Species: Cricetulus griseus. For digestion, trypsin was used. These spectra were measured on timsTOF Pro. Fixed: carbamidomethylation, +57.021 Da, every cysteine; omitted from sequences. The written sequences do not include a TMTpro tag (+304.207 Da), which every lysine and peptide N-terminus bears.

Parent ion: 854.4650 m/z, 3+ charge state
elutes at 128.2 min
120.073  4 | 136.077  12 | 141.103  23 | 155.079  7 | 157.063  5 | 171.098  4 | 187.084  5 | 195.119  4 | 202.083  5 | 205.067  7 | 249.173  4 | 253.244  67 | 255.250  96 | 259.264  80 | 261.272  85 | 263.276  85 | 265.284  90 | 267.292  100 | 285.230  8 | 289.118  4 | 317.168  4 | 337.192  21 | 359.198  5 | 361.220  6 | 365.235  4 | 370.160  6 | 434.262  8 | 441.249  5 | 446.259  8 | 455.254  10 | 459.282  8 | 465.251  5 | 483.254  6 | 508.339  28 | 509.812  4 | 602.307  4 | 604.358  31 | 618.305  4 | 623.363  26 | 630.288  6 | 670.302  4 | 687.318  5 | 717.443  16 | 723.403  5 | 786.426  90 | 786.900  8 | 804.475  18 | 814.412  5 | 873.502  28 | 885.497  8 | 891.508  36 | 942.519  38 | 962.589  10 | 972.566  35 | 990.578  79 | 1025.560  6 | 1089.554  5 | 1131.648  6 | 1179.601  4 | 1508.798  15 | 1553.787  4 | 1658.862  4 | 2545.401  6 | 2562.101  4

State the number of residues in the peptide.
Peptide length = 20 residues.

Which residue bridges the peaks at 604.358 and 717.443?
Subtraction gives 113.085, which matches the residue mass of leucine or isoleucine (L/I) (113.084).

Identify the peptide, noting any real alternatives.
1. ELGLSSVPASGGLM[Oxidation]GVYDGK: 0.99

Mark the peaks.
508.339,y2
623.363,y3
786.426,y4
885.497,y5
942.519,y6
1089.554,y7
604.358,b3
717.443,b4
804.475,b5
891.508,b6
990.578,b7
1025.560,y7-CH4SO
1553.787,y13-H2O
873.502,b6-H2O
972.566,b7-H2O
1658.862,b15-H2O
202.083,internal SGG
483.254,internal PASGGL
136.077,Imm-Y